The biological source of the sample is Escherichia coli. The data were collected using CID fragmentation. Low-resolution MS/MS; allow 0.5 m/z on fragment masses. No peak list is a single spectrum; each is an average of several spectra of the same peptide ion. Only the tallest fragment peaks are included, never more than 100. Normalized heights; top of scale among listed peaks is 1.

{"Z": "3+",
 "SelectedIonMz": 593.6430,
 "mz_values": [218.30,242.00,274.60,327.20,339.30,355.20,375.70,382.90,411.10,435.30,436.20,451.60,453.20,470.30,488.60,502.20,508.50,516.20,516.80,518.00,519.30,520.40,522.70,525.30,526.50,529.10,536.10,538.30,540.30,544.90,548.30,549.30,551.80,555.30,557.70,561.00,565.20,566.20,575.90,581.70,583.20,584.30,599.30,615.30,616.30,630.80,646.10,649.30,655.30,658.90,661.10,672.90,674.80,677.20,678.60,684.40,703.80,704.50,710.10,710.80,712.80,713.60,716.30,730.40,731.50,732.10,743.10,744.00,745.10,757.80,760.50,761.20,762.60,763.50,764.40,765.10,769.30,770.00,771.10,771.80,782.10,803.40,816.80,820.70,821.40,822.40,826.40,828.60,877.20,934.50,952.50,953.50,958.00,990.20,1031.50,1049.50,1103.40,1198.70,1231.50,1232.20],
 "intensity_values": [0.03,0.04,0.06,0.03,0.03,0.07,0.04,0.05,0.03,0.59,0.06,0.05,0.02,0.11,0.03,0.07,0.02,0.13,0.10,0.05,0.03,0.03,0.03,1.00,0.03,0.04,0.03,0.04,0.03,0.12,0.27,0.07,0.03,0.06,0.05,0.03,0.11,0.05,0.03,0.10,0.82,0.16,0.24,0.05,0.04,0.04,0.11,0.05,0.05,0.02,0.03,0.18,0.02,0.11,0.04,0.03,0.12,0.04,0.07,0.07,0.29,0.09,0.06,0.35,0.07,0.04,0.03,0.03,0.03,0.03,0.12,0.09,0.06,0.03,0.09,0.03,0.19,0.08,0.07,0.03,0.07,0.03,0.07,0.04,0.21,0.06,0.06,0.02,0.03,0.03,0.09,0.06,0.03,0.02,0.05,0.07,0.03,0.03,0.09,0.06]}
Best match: GALLDLFPMGSELPYR, confident
Calculated mass: 1777.9073 Da
Backbone bonds with an ion: 11 of 15
From protein: Transcription-repair-coupling factor (mfd, P30958)
Protein positions: 166-181
Organism: Escherichia coli
Order taken from the database: G1-L3, P14-R16
Ion assignments: {"242.00": "b3", "355.20": "b4", "435.30": "y3", "436.20": "y3 iso1", "470.30": "b5", "516.20": "y9-H2O++", "525.30": "y9++", "548.30": "y4", "549.30": "y4 iso1", "565.20": "b6-H2O", "566.20": "b6-H2O iso1", "583.20": "b6", "584.30": "b6 iso1", "672.90": "b13++", "677.20": "y5", "703.80": "y12-H2O++", "712.80": "y12++", "730.40": "b7", "731.50": "b7 iso1", "760.50": "y13-H2O++", "764.40": "y6", "769.30": "y13++", "821.40": "y7", "822.40": "y7 iso1", "952.50": "y8", "953.50": "y8 iso1", "1049.50": "y9", "1231.50": "b12"}